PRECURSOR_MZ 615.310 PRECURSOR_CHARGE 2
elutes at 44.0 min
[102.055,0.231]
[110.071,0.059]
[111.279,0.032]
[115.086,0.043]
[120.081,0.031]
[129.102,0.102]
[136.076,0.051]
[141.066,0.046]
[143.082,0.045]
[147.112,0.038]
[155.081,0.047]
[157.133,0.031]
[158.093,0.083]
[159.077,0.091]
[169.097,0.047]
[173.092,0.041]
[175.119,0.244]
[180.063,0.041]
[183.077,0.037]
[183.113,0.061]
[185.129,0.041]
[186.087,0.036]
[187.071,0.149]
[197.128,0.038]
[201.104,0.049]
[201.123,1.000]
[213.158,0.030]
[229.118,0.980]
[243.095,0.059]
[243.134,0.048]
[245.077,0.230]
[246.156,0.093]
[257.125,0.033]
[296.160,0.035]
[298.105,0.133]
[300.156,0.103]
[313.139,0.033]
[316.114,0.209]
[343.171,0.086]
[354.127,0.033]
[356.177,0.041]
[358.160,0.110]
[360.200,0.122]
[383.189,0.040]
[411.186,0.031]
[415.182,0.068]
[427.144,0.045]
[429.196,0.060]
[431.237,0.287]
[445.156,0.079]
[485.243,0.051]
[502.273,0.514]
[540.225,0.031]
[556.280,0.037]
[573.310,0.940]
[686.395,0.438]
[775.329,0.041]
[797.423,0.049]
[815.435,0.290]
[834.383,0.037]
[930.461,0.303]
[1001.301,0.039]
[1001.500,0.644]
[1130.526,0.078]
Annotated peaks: 175.119 is y1 +R, 246.156 is y2 +A, 360.200 is y3 +N, 431.237 is y4 +A, 502.273 is y5 +A, 573.310 is y6 +A, 686.395 is y7 +L, 815.435 is y8 +E, 930.461 is y9 +D, 1001.500 is y10 +A, 229.118 is b2 +VE, 300.156 is b3 +A, 415.182 is b4 +D, 158.093 is y1-NH3, 343.171 is y3-NH3, 485.243 is y5-NH3, 556.280 is y6-NH3, 797.423 is y8-H2O, 201.123 is a2, 115.086 is AA-CO internal, 143.082 is AA internal, 157.133 is LA-CO internal, 159.077 is AD-CO internal, 185.129 is LA internal, 186.087 is AN internal, 187.071 is AD internal, 243.134 is EL internal, 245.077 is DE internal, 257.125 is AAN internal, 298.105 is EAD-H2O internal, 316.114 is EAD internal, 358.160 is DEL internal, 429.196 is ADEL internal, 445.156 is EADE internal, 102.055 is imm E
Possible peptides: {"VEADELAAANAR": "99%"}
Modified residues: none | Chemical formula: C50H84N16O20 | Intensity explained: 86% | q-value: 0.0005

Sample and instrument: Enzyme: trypsin. Precursors were fragmented using HCD; instrument: Q Exactive.